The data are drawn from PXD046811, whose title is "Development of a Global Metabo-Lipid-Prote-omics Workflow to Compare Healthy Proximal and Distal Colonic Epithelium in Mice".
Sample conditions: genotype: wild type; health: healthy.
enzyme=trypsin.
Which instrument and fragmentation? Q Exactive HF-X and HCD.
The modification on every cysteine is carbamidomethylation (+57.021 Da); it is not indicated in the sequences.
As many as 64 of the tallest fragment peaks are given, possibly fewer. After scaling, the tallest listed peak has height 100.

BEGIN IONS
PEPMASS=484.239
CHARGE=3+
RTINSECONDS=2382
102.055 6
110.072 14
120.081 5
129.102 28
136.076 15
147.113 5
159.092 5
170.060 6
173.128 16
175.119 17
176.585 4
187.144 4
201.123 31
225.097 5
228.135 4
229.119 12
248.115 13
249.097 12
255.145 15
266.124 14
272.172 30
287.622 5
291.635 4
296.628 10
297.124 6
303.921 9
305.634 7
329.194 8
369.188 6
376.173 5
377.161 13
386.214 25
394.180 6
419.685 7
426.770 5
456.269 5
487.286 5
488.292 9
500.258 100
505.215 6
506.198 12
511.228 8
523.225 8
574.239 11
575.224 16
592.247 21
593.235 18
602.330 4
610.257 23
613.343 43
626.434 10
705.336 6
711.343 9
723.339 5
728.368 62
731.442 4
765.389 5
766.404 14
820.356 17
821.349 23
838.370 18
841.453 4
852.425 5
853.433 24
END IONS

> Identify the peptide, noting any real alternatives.
QHQESLDINNPR
Confidence: 0.99
Other contenders: none close

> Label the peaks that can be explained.
102.055: imm E
110.072: imm H
173.128: internal-SL-CO
175.119: y(1)
201.123: internal-SL
228.135: internal-IN
229.119: internal-LD
248.115: b(2)-H2O
249.097: b(2)-NH3
255.145: y(2)-NH3
266.124: b(2)
272.172: y(2)
296.628: b(5)-H2O^2
305.634: b(5)^2
369.188: y(3)-NH3
376.173: b(3)-H2O
377.161: b(3)-NH3
386.214: y(3)
394.180: b(3)
419.685: b(7)^2
500.258: y(4)
505.215: b(4)-H2O
506.198: b(4)-NH3
523.225: b(4)
592.247: b(5)-H2O
593.235: b(5)-NH3
610.257: b(5)
613.343: y(5)
705.336: b(6)-H2O
711.343: y(6)-NH3
723.339: b(6)
728.368: y(6)
820.356: b(7)-H2O
821.349: b(7)-NH3
838.370: b(7)
841.453: y(7)